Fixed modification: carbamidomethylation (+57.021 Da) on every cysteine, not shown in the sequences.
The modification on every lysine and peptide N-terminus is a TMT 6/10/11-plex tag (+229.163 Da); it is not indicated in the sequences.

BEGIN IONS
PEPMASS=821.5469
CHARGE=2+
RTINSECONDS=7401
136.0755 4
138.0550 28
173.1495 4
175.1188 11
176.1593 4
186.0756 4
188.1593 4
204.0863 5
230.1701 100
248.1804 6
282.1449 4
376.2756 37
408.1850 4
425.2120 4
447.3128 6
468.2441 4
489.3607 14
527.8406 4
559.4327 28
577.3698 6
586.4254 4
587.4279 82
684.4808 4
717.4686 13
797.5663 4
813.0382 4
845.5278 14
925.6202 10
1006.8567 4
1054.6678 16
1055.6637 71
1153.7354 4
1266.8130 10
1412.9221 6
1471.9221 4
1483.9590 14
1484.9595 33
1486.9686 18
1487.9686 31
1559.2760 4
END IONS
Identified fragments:
m/z 230.1701: tag ion
m/z 376.2756: y1
m/z 468.2441: internal PIQE
m/z 489.3607: y2
m/z 527.8406: b5 2+
m/z 559.4327: a1
m/z 577.3698: b6 2+
m/z 587.4279: b1
m/z 684.4808: b2
m/z 717.4686: y4
m/z 797.5663: b3
m/z 813.0382: p-NH3 2+
m/z 845.5278: y5
m/z 925.6202: b4
m/z 1054.6678: b5
m/z 1055.6637: y7
m/z 1153.7354: b6
m/z 1266.8130: b7
Call: KPIQEVLK
Confidence: almost certain
Cleavages seen: 7 of 7
Measured neutral mass: 1641.079 Da
Residues whose order the peaks leave open: none

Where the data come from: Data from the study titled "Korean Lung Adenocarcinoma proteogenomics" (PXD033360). The sample was taken from Homo sapiens. Protein digestion was performed with trypsin. For these measurements the instrument was Q Exactive and fragmentation was done by HCD.